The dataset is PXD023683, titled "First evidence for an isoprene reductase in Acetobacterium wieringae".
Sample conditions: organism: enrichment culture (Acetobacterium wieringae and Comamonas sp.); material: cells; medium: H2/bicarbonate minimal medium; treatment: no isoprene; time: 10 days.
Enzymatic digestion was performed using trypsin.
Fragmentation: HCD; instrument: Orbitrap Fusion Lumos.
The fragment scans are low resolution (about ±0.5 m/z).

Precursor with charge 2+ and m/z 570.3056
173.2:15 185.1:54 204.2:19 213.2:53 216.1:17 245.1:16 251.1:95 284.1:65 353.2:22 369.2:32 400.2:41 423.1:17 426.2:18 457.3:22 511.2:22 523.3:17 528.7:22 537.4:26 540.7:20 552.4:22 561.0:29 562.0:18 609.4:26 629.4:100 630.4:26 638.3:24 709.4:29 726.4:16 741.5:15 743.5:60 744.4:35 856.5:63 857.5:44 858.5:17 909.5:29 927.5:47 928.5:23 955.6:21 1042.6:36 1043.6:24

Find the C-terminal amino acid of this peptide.
It is lysine (K).

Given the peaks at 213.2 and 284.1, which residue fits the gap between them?
Observed difference: 70.9. Matching residue: alanine (A). Residue mass: 71.0.

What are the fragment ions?
y2 = 204.2, y6 = 629.4, y7 = 743.5, y8 = 856.5, y9 = 927.5, y10 = 1042.6, b2 = 213.2, b3 = 284.1, b5 = 511.2, b7 = 709.4, y7-NH3 = 726.4, y9-H2O = 909.5, a2 = 185.1, a4 = 369.2, y6 isotope = 630.4, y7 isotope = 744.4, y8 isotope = 857.5, y9 isotope = 928.5, y10 isotope = 1043.6

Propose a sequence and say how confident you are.
PDALNPTNLGK (very strong, 99%)

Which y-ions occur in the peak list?
y2, y6, y7, y8, y9 and y10.